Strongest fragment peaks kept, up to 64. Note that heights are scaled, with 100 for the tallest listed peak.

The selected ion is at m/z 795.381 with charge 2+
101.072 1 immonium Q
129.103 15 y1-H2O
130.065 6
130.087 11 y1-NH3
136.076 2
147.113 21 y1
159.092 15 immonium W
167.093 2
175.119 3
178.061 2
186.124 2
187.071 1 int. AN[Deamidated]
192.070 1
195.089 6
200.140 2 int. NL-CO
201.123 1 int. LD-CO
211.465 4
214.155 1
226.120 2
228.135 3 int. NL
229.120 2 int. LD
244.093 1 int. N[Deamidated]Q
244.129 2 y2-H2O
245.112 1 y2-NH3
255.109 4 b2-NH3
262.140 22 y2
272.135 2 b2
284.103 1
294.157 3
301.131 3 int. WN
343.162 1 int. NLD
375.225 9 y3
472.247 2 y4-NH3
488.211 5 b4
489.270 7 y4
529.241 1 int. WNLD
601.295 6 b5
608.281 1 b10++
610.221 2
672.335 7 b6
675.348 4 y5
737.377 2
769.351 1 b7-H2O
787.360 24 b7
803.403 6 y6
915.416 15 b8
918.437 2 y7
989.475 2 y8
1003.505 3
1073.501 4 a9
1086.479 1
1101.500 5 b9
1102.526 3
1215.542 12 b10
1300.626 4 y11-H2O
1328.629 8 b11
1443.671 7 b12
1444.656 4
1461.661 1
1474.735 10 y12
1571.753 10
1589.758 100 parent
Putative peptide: DRSEIAN[Deamidated]QWNLDK, 99%
Share of listed intensity explained: 85%
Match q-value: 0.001
Species: Bacillus subtilis
Residues whose order the peaks leave open: S3-E4

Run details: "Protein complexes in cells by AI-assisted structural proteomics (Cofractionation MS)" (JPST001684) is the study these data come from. The specimen is from Bacillus subtilis subsp. subtilis str. 168. B. subtilis 168 cells crosslinked in cell with DSSO or untreated, lysed, native size-exclusion co-fractionation, trypsin digestion, C18 cleanup; label-free LC-MS/MS on Q Exactive HF with Ultimate 3000, 90 min gradient; MaxQuant peak lists. Sample conditions: strain: 168. Enzyme used for proteolysis: trypsin.